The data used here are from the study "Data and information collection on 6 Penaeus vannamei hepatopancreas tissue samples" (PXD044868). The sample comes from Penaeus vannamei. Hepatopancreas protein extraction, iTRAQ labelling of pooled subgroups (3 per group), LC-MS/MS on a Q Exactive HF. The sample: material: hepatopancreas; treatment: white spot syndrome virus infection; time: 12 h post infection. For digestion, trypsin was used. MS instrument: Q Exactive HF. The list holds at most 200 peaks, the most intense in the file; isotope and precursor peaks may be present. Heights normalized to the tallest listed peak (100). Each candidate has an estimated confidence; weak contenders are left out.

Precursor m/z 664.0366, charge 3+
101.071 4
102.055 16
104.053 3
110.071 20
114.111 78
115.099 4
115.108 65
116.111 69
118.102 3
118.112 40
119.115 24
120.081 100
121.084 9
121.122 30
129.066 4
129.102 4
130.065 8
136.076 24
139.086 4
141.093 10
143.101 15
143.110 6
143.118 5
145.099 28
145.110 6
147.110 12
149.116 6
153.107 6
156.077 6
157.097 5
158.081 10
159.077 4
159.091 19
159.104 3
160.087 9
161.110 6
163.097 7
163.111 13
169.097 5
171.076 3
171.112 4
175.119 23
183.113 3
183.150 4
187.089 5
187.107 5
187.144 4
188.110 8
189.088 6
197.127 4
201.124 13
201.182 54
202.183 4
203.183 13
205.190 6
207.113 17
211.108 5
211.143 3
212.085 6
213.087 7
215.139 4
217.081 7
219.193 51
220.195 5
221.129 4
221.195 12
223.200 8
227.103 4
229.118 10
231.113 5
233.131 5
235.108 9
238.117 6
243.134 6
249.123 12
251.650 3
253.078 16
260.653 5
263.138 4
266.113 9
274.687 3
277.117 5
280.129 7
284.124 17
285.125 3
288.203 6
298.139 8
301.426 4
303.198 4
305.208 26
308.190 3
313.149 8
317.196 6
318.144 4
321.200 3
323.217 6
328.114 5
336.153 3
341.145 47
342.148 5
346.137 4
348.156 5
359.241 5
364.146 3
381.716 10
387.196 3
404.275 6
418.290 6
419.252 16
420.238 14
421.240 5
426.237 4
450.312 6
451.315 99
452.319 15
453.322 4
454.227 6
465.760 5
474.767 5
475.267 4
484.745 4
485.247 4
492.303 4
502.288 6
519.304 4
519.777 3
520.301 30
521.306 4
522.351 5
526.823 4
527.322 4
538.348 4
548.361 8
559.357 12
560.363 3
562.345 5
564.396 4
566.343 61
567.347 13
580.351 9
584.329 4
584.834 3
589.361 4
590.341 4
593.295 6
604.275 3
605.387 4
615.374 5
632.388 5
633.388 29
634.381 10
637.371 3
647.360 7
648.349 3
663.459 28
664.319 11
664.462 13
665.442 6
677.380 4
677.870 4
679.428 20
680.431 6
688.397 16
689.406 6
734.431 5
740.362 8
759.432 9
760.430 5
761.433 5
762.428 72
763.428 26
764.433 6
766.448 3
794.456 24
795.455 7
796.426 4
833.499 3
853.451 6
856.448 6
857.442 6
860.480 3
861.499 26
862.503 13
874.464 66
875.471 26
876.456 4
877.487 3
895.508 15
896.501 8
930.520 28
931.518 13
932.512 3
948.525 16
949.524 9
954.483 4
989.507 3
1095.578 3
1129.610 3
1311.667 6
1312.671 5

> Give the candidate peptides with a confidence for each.
[iTRAQ8plex]-NTLEVSFTDIDK[iTRAQ8plex]
ID confidence: 99%

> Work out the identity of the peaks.
451.32 y(1); 566.34 y(2); 679.43 y(3); 794.46 y(4); 895.51 y(5); 1129.61 y(7); 419.25 b(1); 520.30 b(2); 633.39 b(3); 762.43 b(4); 861.50 b(5); 948.53 b(6); 1095.58 b(7); 1311.67 b(9); 877.49 y(5)-H2O; 502.29 b(2)-H2O; 615.37 b(3)-H2O; 930.52 b(6)-H2O; 492.30 a(2); 605.39 a(3); 734.43 a(4); 833.50 a(5); 318.14 int(SFT-H2O); 336.15 int(SFT); 346.14 int(FTD-H2O); 364.15 int(FTD); 102.06 imm. E; 114.11 tag reporter; 115.11 tag reporter; 116.11 tag reporter; 118.10 tag reporter; 118.11 tag reporter; 119.12 tag reporter; 121.12 tag reporter; 452.32 y(1) M+1; 453.32 y(1) M+2; 521.31 b(2) M+1; 567.35 y(2) M+1; 680.43 y(3) M+1; 763.43 b(4) M+1; 764.43 b(4) M+2; 795.46 y(4) M+1; 862.50 b(5) M+1; 931.52 b(6)-H2O M+1; 949.52 b(6) M+1; 1312.67 b(9) M+1

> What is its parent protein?
DNA replication licensing factor MCM6 (C7M84_002576, A0A423TQL9), residues 53 to 64.